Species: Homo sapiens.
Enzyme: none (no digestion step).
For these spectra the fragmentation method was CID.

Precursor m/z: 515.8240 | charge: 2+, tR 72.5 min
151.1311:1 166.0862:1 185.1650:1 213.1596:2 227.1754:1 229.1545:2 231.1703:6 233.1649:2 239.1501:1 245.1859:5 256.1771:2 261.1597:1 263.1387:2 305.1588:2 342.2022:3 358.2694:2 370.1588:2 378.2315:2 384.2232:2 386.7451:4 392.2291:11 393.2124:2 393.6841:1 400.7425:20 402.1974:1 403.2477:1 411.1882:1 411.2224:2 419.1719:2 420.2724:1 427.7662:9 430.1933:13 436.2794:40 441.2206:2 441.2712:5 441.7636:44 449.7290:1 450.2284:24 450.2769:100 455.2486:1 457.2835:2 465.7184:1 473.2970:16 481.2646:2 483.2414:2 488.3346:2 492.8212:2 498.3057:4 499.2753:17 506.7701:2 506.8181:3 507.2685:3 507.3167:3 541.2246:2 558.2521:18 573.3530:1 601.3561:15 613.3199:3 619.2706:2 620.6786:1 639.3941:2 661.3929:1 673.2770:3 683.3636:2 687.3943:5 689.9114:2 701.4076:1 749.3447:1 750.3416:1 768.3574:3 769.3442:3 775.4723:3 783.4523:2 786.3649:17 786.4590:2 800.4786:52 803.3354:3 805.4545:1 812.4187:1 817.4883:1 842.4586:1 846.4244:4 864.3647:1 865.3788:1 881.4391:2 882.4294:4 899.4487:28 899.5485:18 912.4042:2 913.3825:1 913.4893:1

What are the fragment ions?
231.17	y_2 +VL
775.47	y_7
256.18	b_2 +VR
403.25	b_3 +F
573.35	b_5 +LG
687.39	b_6 +N
800.48	b_7 +L
400.74	b_7^2
899.55	b_8 +V
450.28	b_8^2
213.16	y_2-H2O
441.27	y_4-NH3
239.15	b_2-NH3
783.45	b_7-NH3
392.23	b_7-NH3^2
441.76	b_8-NH3^2
506.82	p-H2O^2
507.32	p-NH3^2
233.16	internal-FL-CO
261.16	internal-FL
384.22	internal-GNLV

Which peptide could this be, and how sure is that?
VRFLGNLVL
Confidence: very high

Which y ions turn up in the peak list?
y2 and y7.

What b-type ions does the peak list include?
b2, b3, b5, b6, b7 and b8.

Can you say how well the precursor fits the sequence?
Error in ppm: -0.1 (calculated m/z 515.8240).

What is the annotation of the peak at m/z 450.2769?
Ion: b_8^2. m/z: 450.2769. Corresponds to the first 8 residues (VRFLGNLV), charge 2+.